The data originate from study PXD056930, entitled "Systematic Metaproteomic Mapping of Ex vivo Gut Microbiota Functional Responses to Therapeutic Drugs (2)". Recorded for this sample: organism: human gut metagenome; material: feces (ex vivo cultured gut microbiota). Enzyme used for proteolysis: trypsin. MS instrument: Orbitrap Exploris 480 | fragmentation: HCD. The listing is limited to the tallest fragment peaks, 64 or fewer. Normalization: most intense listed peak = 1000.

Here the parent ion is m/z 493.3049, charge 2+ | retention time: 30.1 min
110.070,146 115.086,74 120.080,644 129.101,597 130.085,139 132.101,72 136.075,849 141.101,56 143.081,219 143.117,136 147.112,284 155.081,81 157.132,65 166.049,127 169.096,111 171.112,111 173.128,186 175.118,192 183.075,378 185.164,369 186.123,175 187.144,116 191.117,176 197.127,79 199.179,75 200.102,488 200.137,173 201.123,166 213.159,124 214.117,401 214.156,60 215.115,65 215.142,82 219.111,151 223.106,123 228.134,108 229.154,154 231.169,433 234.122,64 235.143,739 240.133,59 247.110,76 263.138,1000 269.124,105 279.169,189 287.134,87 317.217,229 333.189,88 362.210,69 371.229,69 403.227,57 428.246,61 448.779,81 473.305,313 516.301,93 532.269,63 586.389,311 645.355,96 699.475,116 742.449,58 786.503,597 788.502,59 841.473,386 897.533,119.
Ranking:
1. AQSIIGVGLK	99%
Molecular formula: C44H80N12O13
Monoisotopic mass: 984.5968 Da
Share of listed intensity explained: 33%
Bond coverage: 6 of 9
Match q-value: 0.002
Observed mass: 984.595 Da
Order not fixed by the main ion series: A1-Q2, G6-V7, G8-L9
Ion assignments:
- 129.10: y1-H2O
- 130.09: y1-NH3
- 147.11: y1
- 183.08: b2-NH3
- 200.10: b2
- 214.12: int. GVG
- 269.12: b3-H2O
- 287.13: b3
- 317.22: y3
- 371.23: int. SIIG
- 448.78: y9-H2O²⁺
- 473.31: y5
- 586.39: y6
- 699.48: y7
- 786.50: y8
- 897.53: y9-NH3